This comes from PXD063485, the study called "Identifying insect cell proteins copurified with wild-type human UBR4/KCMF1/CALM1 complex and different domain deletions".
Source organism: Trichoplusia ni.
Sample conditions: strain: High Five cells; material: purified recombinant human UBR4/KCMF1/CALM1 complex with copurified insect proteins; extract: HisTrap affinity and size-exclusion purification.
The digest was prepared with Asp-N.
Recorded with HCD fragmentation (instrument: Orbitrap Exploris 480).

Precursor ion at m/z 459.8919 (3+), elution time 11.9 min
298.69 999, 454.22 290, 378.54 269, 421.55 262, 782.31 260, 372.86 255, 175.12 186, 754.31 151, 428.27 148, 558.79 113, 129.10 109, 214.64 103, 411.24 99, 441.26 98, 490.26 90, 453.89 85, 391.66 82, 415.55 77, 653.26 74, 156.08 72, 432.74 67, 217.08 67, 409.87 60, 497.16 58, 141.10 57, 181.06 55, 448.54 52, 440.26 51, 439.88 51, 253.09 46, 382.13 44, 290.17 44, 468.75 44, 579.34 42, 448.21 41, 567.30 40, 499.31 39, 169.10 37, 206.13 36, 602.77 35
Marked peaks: y1 +R = 175.12 | y3 +PR = 428.27 | y3²⁺ = 214.64 | y4 +A = 499.31 | y5²⁺ +P = 298.69 | y7²⁺ +RE = 441.26 | y9²⁺ +HD = 567.30 | y9³⁺ = 378.54 | y10³⁺ +E = 421.55 | b3 +DEH = 382.13 | b4 +D = 497.16 | b5 +R = 653.26 | b6 +E = 782.31 | b6²⁺ = 391.66 | y3-NH3 = 411.24 | y3-NH3²⁺ = 206.13 | y5-NH3 = 579.34 | y5-NH3²⁺ = 290.17 | y7-NH3²⁺ = 432.74 | y8-NH3²⁺ = 490.26 | y9-NH3²⁺ = 558.79 | a2 = 217.08 | a6 = 754.31 | precursor-H2O³⁺ = 453.89 | precursor-NH3³⁺ = 454.22 | int(PA-CO) = 141.10 | int(PA) = 169.10 | int(HD) = 253.09
Leading candidate: DEHDREPAPRR
P(correct): 99%
PTMs: none
Elemental formula: C55H88N22O20
Monoisotopic mass: 1376.6545 Da
Precursor error: -0.5 ppm
Intensity explained: 81%
Cleavages seen: 9 of 10
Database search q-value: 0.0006
Measured neutral mass: 1376.654 Da